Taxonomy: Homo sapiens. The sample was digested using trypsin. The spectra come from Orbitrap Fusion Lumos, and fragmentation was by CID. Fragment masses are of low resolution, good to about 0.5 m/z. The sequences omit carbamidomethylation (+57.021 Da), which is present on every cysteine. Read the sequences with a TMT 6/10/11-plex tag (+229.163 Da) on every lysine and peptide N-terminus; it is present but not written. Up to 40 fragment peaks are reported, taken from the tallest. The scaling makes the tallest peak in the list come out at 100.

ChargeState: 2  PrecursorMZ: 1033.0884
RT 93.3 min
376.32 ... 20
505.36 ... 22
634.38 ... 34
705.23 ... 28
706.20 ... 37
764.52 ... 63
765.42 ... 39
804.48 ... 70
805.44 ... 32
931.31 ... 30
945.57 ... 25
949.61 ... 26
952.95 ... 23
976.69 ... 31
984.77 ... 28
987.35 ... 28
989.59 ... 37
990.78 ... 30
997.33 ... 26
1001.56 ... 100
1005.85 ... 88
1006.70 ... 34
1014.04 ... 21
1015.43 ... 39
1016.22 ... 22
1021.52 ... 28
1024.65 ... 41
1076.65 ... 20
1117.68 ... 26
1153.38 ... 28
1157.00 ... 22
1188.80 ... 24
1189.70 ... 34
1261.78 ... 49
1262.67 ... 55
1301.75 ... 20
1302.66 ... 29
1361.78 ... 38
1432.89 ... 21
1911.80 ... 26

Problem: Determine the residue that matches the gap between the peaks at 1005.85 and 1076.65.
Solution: The interval measures 70.80 and matches alanine (A), residue mass 71.04.

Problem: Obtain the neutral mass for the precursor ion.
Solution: 2064.162 Da, calculated as (m/z − 1.00728) × 2.

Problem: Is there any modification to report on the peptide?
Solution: No, none to report.

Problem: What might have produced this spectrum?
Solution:
#1 FQEAVGQAGAISITSK | confident

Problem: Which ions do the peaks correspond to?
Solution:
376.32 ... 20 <y1>
505.36 ... 22 <b2>
634.38 ... 34 <b3>
705.23 ... 28 <b4>
706.20 ... 37 <unassigned>
764.52 ... 63 <y5>
765.42 ... 39 <y5 isotope>
804.48 ... 70 <b5>
805.44 ... 32 <b5 isotope>
931.31 ... 30 <unassigned>
945.57 ... 25 <unassigned>
949.61 ... 26 <unassigned>
952.95 ... 23 <unassigned>
976.69 ... 31 <unassigned>
984.77 ... 28 <unassigned>
987.35 ... 28 <unassigned>
989.59 ... 37 <b7>
990.78 ... 30 <b7 isotope>
997.33 ... 26 <unassigned>
1001.56 ... 100 <unassigned>
1005.85 ... 88 <y8>
1006.70 ... 34 <y8 isotope>
1014.04 ... 21 <unassigned>
1015.43 ... 39 <unassigned>
1016.22 ... 22 <unassigned>
1021.52 ... 28 <unassigned>
1024.65 ... 41 <unassigned>
1076.65 ... 20 <y9>
1117.68 ... 26 <b9>
1153.38 ... 28 <unassigned>
1157.00 ... 22 <unassigned>
1188.80 ... 24 <b10>
1189.70 ... 34 <unassigned>
1261.78 ... 49 <y11>
1262.67 ... 55 <unassigned>
1301.75 ... 20 <b11>
1302.66 ... 29 <unassigned>
1361.78 ... 38 <unassigned>
1432.89 ... 21 <unassigned>
1911.80 ... 26 <unassigned>